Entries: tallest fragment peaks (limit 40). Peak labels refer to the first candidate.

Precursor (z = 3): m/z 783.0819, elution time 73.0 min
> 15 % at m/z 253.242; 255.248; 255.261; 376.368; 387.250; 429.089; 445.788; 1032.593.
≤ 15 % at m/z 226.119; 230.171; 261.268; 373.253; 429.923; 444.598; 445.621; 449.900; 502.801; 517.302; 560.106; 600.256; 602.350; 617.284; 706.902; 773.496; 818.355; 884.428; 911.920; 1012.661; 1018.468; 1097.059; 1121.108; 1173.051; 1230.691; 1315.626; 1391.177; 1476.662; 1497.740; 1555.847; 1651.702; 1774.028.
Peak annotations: 230.171 intact tag, 387.250 b3 2+, 600.256 y5-NH3, 617.284 y5, 706.902 b9-H2O 2+, 773.496 b3, 818.355 y7, 1018.468 y9, 1032.593 b5, 1230.691 b7, 1315.626 y12
Peptide: [+229.1629]-GK[+229.1629]EVC[+57.0215]PTVTVSNPQGC[+57.0215]R, probability 0.90
Molecular formula: C92[13C]8H169N27[15N]2O31S2
Theoretical neutral mass: 2346.2190 Da
Explained intensity: 26%
Bonds covered: 6 of 16
Precursor neutral mass: 2346.224 Da

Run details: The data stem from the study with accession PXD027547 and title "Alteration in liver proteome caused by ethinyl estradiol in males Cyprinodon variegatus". Derived from Cyprinodon variegatus. Sample conditions: run type: fraction series; material: liver; sex: male; TMT mix: 5 ethinyl estradiol 100 ng/L pools and 5 solvent control (DMSO) pools; time: 7 days exposure. Digest: trypsin. The experiment used LTQ Orbitrap Elite as its mass spectrometer.